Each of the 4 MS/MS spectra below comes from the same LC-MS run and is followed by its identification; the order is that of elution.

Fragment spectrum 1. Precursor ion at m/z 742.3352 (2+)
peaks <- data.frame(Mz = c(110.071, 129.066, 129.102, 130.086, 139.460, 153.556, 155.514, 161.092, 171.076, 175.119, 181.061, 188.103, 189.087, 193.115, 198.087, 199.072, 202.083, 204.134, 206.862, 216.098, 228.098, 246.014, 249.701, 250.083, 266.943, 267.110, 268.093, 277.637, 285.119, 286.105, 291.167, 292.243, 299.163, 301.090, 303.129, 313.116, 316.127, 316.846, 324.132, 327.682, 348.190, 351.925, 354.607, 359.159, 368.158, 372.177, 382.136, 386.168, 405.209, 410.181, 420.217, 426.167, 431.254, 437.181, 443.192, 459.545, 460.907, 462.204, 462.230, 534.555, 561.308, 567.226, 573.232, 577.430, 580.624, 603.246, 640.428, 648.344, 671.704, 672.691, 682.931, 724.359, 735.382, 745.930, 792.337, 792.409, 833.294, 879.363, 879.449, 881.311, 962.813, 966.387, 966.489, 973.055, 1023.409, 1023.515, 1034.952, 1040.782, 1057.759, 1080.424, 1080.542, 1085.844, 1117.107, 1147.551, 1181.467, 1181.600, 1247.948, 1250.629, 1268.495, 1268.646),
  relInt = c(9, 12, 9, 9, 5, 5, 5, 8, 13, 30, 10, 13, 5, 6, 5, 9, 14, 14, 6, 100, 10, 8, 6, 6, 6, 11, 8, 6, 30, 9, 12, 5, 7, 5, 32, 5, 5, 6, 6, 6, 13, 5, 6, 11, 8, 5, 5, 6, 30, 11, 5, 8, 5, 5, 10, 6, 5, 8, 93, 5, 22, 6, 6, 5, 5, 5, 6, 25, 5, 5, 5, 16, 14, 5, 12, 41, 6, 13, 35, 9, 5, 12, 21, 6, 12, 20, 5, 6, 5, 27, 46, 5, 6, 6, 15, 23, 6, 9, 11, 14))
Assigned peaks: y1-H2O (129.102); y1-NH3 (130.086); a2 (188.103); b2-H2O (198.087); b2-NH3 (199.072); int. GGS (202.083); y2 (204.134); b2 (216.098); b3-H2O (285.119); b3-NH3 (286.105); y3 (291.167); b3 (303.129); y4 (348.190); b4-H2O (386.168); y5 (405.209); b5-H2O (443.192); y6 (462.230); y7 (561.308)
Proposed sequence: TNSTGGSSGSSVGGGSGK (prob. 99%)
PTMs: none | Matched intensity: 35% | Measured neutral mass: 1482.656 Da | Residues the ladder does not order: T1-N2, T4-S11, G17-K18

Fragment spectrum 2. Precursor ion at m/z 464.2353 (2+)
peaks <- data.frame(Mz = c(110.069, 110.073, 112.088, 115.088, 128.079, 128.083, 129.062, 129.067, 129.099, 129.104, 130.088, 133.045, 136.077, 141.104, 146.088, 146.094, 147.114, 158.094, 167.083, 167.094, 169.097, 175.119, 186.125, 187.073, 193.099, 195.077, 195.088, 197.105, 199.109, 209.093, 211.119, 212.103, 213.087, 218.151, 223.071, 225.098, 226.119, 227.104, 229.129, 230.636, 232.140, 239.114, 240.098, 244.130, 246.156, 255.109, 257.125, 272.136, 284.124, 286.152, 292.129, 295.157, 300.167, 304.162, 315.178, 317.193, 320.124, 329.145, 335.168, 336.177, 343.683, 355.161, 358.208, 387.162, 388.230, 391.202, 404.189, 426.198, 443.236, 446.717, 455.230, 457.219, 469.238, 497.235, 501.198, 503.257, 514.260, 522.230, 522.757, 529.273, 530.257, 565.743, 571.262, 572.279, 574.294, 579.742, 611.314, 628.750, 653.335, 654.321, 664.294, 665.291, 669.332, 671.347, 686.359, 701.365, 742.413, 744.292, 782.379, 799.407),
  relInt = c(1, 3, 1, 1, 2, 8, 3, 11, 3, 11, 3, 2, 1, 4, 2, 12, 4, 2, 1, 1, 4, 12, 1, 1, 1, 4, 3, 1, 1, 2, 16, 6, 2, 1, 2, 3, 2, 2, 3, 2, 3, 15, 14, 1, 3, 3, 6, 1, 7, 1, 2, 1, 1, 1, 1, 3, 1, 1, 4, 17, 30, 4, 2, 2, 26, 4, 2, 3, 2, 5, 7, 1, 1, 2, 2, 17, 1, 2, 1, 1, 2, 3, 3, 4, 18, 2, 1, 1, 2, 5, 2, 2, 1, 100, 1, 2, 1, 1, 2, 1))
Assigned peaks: R-NH3 immonium (112.088); int. PA-CO (141.104); y1-NH3 (158.094); int. PA (169.097); y1 (175.119); int. AD (187.073); int. QP (226.119); a2 (229.129); b2-H2O (239.114); b2-NH3 (240.098); y2 (246.156); b2 (257.125); int. PAD (284.124); y3-NH3 (300.167); y3 (317.193); int. ADAA (329.145); y7 2+ (336.177); int. PADA (355.161); y4 (388.230); y8-H2O 2+ (391.202); int. PADAA (426.198); p-H2O 2+ (455.230); int. PADAAA (497.235); y5 (503.257); b5-H2O (522.230); y6 (574.294); y7-H2O (653.335); y7-NH3 (654.321); b7-NH3 (665.291); y7 (671.347); y8-NH3 (782.379); y8 (799.407)
Proposed sequence: QQPADAAAR (prob. 99%)
PTMs: none | Matched intensity: 58% | Measured neutral mass: 926.456 Da | Residues the ladder does not order: none

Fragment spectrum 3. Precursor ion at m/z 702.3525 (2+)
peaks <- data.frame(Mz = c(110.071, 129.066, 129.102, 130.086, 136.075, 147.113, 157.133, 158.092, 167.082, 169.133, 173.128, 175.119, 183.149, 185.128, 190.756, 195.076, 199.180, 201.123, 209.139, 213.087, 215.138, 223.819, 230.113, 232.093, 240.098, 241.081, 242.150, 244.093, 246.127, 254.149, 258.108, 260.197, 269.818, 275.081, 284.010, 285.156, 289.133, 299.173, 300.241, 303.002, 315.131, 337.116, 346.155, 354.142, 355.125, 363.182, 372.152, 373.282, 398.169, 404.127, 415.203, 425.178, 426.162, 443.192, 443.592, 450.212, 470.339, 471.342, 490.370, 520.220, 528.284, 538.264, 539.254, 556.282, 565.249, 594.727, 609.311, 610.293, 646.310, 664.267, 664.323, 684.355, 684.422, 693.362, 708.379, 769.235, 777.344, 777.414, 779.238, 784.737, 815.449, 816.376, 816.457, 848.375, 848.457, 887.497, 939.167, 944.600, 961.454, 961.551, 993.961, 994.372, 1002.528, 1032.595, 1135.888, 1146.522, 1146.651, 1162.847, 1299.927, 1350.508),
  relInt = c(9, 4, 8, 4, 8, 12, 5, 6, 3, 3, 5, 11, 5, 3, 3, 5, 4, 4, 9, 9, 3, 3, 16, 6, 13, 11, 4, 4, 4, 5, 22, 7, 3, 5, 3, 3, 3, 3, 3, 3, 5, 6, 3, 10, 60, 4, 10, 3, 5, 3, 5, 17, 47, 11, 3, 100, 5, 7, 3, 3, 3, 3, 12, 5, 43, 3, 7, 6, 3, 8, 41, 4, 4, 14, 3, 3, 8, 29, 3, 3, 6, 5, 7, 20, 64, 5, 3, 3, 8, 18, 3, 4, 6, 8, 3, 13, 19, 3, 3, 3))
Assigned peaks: int. AL-CO (157.133); y1-NH3 (158.092); y1 (175.119); int. AL (185.128); a2 (230.113); b2-H2O (240.098); b2-NH3 (241.081); int. EN (244.093); b2 (258.108); y2-NH3 (289.133); int. NAL (299.173); int. ENA (315.131); y3-NH3 (346.155); b3-H2O (354.142); b3-NH3 (355.125); y3 (363.182); b3 (372.152); b4-H2O (425.178); b4-NH3 (426.162); b4 (443.192); y4 (450.212); b5-H2O (538.264); b5-NH3 (539.254); b5 (556.282); y5 (565.249); b6-NH3 (610.293)
Proposed sequence: QENALAIVN(deam)SGMR (prob. 99%)
PTMs: deamidation on N9 | Matched intensity: 45% | Measured neutral mass: 1402.690 Da | Residues the ladder does not order: Q1-E2, A6-V8, G11-M12

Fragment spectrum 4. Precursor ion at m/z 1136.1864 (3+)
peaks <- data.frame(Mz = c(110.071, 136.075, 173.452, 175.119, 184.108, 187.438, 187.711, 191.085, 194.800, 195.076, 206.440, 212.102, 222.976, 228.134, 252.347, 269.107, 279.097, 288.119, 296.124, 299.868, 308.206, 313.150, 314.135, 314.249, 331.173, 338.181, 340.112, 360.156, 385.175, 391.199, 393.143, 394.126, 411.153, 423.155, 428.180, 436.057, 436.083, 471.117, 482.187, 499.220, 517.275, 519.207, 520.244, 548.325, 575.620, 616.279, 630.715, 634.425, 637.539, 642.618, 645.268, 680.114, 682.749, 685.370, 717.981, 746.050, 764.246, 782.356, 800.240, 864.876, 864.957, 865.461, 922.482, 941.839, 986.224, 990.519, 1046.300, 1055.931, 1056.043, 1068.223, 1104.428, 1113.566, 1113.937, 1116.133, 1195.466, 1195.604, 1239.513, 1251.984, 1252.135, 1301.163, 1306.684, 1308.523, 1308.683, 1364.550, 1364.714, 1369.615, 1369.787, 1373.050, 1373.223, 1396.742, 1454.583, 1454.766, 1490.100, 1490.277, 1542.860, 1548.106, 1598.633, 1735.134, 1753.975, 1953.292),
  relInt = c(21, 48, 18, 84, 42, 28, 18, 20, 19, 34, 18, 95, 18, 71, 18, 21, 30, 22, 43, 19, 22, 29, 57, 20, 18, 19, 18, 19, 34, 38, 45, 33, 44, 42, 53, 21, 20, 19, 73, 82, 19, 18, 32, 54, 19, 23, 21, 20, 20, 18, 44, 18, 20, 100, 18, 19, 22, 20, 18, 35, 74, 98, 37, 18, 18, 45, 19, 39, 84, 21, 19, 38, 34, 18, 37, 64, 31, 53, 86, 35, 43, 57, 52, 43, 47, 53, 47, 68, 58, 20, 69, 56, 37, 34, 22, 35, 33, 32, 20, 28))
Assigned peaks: H immonium (110.071); Y immonium (136.075); y1 (175.119); a2 (184.108); b2-NH3 (195.076); b2 (212.102); b3-NH3 (296.124); b3 (313.150); y2 (338.181); b4-NH3 (411.153); b4 (428.180); b5-NH3 (482.187); b5 (499.220); y4 (548.325)
Proposed sequence: NPTDAYQLNYDMHNPFDIC(cam)AASYRPIYR picked at isotope +1 (prob. 90%)
PTMs: carbamidomethylation on C19 | Matched intensity: 20% | Measured neutral mass: 3405.537 Da (M+1 peak) | Residues the ladder does not order: N1-P2, Y6-R24, P25-I26

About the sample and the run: Sample origin: Homo sapiens. The sample: clinical group: histologically normal; time: adult; material: adrenal gland; extract: SDS-PAGE gel protein fractionation; method: gel fractionation, LTQ Orbitrap Elite; fraction: 06. Cleavage enzyme: trypsin. Precursor fragmentation: HCD.